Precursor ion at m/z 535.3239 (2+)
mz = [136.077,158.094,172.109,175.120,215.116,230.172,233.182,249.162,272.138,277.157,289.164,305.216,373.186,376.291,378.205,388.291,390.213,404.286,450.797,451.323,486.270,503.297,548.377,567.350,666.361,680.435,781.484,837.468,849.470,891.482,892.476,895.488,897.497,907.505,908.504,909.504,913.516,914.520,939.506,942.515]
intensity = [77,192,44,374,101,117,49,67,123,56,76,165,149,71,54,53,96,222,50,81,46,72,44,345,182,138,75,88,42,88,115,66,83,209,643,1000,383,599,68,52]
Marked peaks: 136.077 is immonium Y, 158.094 is y1-NH3, 175.120 is y1, 215.116 is y2-NH3, 272.138 is y3-NH3, 289.164 is y3, 305.216 is whole tag, 373.186 is y4-NH3, 376.291 is a1, 378.205 is internal YIT, 390.213 is y4, 404.286 is b1, 486.270 is y5-NH3, 503.297 is y5, 567.350 is b2, 666.361 is y6, 680.435 is b3, 781.484 is b4
Interpretation: (+304.21)-VYITGGR
ID confidence: secure, 99%
Elemental formula: C42[13C]7H81N11[15N]2O13
Calculated mass: 1068.6252 Da
Precursor mass error: +7.5 ppm
Intensity explained: 39%
Bonds covered: 5 of 6

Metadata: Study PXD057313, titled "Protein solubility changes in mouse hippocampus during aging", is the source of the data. The biological material was derived from Mus musculus. Hippocampal tissue fractions run on short gels, in-gel trypsin digestion, TMT18-plex labelling, pooled, basic pH RP fractionation, nano C18 90 min gradient LC-MS/MS on Orbitrap Exploris 480, data-dependent HCD. Sample conditions: run type: fraction series; material: hippocampus; fraction: 1. Proteolysis was carried out with trypsin. The spectra come from Orbitrap Exploris 480, and fragmentation was by HCD.